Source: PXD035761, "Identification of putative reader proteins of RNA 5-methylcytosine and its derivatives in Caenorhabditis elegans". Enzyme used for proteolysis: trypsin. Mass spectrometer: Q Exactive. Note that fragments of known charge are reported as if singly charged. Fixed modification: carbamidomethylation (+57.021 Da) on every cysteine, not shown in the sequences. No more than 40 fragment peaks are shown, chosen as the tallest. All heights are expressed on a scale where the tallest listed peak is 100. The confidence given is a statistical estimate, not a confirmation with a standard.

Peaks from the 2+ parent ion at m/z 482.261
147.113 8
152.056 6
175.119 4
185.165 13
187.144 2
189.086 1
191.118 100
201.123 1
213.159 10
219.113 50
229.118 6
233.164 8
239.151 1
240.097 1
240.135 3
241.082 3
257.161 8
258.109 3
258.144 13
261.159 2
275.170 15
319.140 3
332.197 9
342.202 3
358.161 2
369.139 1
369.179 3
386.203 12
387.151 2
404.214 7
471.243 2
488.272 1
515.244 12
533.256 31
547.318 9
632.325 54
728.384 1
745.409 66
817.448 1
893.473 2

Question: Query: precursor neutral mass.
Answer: Taking the proton mass 1.00728 off the m/z and then multiplying by 2 gives 962.507 Da.

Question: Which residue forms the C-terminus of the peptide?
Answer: Lysine, symbol K.

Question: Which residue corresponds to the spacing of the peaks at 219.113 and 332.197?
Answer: It works out to 113.084, which fits leucine or isoleucine (L/I) (residue mass 113.084).

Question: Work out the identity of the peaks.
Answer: 147.113 (y1), 275.170 (y2), 404.214 (y3), 533.256 (y4), 632.325 (y5), 745.409 (y6), 219.113 (b2), 332.197 (b3), 257.161 (y2-18), 258.144 (y2-17), 386.203 (y3-18), 515.244 (y4-18), 728.384 (y6-17), 191.118 (a2), 185.165 (int LV-28), 201.123 (int VE-28), 213.159 (int LV), 229.118 (int VE), 233.164 (int FL-28), 240.097 (int EQ-18), 258.109 (int EQ), 261.159 (int FL), 342.202 (int LVE), 358.161 (int VEE), 369.139 (int EEQ-18), 387.151 (int EEQ), 471.243 (int LVEE)

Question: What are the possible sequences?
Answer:
- AFLVEEQK (confidence 0.99)

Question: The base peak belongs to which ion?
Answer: For m/z 191.118, the assignment is a2: the first 2 residues (AF), charge 1+, minus CO.

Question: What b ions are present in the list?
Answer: b2 and b3.

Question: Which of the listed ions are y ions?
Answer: y1, y2, y3, y4, y5 and y6.